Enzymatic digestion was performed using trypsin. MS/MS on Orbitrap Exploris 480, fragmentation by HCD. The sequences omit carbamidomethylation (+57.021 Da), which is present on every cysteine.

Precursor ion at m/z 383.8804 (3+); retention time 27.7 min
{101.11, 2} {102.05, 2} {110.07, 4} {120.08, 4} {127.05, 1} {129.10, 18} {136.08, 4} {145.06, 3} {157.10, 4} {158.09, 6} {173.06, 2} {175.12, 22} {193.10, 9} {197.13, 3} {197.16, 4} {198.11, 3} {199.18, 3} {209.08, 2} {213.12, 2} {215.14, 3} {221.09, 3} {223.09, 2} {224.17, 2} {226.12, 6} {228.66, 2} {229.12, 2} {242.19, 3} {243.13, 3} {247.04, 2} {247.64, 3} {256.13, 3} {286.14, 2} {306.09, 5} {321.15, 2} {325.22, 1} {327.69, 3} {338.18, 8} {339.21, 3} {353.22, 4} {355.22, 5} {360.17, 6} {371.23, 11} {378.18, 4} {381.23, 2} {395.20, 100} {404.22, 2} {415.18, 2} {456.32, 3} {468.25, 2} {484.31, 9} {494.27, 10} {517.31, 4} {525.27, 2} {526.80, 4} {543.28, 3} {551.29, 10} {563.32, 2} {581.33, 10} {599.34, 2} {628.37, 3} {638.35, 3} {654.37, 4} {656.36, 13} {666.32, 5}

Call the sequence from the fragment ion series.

The uncharged mass of the precursor at m/z 383.8804 (3+) is 1148.619 Da.

The y ladder begins at 19.018 (water plus a proton) and is read from the C-terminus:
y1 175.12: +156.10 = R
y2 338.18: +163.06 = Y
y3 395.20: +57.02 = G
y4 494.27: +99.07 = V
y5 551.29: +57.02 = G
y6 666.32: +115.03 = perhaps D
MH+ minus the last y ion: 483.31 = a stretch that the mass alone does not identify

b ladder (N-terminus first), start = proton (1.007):
b2 242.19: +241.18 = a gap that could be K + L/I
b3 371.23: +129.04 = E
b4 484.31: +113.08 = L/I
b5 599.34: +115.03 = perhaps D
b6 656.36: +57.02 = G

Sequence with mass gaps: [241.18 Da]EL[115.03 Da]GVGYR. L stands for leucine or isoleucine, which have the same mass.

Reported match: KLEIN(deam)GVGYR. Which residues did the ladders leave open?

Gap 241.18 -> KL (241.179)
Gap 115.03 -> N(deam) (115.027)
Total: 1148.619 Da calculated, 1148.619 Da from the precursor.

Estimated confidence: secure, 99%
Labelled peaks: a1 at 101.11; imm E at 102.05; GV-CO internal at 129.10; imm Y at 136.08; N(deam)G-CO internal at 145.06; GV internal at 157.10; y1-NH3 at 158.09; N(deam)G internal at 173.06; y1 at 175.12; GY-CO internal at 193.10; y3^2 at 198.11; LE-CO internal at 215.14; GY internal at 221.09; b2-H2O at 224.17; IN(deam) internal at 229.12; b2 at 242.19; LE internal at 243.13; y4^2 at 247.64; IN(deam)G internal at 286.14; y2-NH3 at 321.15; y2 at 338.18; b3-H2O at 353.22; b3 at 371.23; y3-NH3 at 378.18; y3 at 395.20; EIN(deam)G internal at 415.18; a4 at 456.32; b4 at 484.31; y4 at 494.27; y5 at 551.29; b5-H2O at 581.33; b5 at 599.34; a6 at 628.37; b6-H2O at 638.35; b6 at 656.36; y6 at 666.32